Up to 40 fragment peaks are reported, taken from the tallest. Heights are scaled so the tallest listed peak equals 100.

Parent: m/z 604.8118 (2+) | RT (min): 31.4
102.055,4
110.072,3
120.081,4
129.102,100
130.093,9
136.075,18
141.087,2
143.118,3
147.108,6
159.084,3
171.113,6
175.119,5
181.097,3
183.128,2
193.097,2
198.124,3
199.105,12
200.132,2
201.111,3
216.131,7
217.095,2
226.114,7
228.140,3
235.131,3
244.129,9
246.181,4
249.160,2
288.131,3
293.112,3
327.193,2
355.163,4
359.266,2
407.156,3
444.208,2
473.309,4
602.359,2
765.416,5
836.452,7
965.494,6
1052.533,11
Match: [Carbamidomethyl]-VSEAYENLVK
Posterior probability: 85%
Monoisotopic mass: 1207.6085 Da
Taxon: Homo sapiens
Measured neutral mass: 1207.609 Da
Matched peaks:
102.055,immonium E
129.102,a1
136.075,immonium Y
244.129,b2
246.181,y2
293.112,internal-YE
355.163,b3-H2O
359.266,y3
407.156,internal-YEN
444.208,b4
473.309,y4
765.416,y6
836.452,y7
965.494,y8
1052.533,y9

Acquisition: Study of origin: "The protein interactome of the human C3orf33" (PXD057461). The analysed material came from Homo sapiens. RIPA/IP buffer lysis, anti-Flag M2 magnetic bead pull-down, 3xFlag peptide elution, reduction, alkylation, trypsin digestion, C18 desalting; LC-MS/MS on Q Exactive. The peptides result from digestion with trypsin. Instrument used: Q Exactive.